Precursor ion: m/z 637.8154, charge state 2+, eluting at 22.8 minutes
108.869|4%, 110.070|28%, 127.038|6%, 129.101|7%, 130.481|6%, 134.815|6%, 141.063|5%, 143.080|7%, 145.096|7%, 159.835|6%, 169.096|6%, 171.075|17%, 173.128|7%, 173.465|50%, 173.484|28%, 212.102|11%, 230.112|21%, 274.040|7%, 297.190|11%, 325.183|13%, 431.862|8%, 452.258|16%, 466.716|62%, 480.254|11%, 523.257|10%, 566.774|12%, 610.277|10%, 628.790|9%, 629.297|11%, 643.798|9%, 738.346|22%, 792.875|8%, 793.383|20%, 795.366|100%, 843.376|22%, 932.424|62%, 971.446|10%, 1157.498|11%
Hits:
- AASIHGGAGGYGTR	highly likely
Molecular formula: C53H83N19O18
Monoisotopic mass: 1273.6163 Da
Cleavages seen: 5 of 13
Protein: Type I cytoskeletal 18 (ROHU_030168, A0A498L7I0)
Species: Labeo rohita
Explained peaks:
immonium H: 110.070
b2: 143.080
b3-H2O: 212.102
b3: 230.112
b4-H2O: 325.183
a5: 452.258
y10++: 466.716
b5: 480.254
y11++: 523.257
y12++: 566.774
precursor-NH3++: 629.297
y8: 738.346
y9: 795.366
y10: 932.424

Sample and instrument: The biological material was derived from Labeo rohita. Sample conditions: material: intestine tissue; treatment: vehicle (PBS injection); time: 48 hours post infection. Enzymatic digestion was performed using trypsin. The spectra come from Orbitrap Fusion, and fragmentation was by HCD.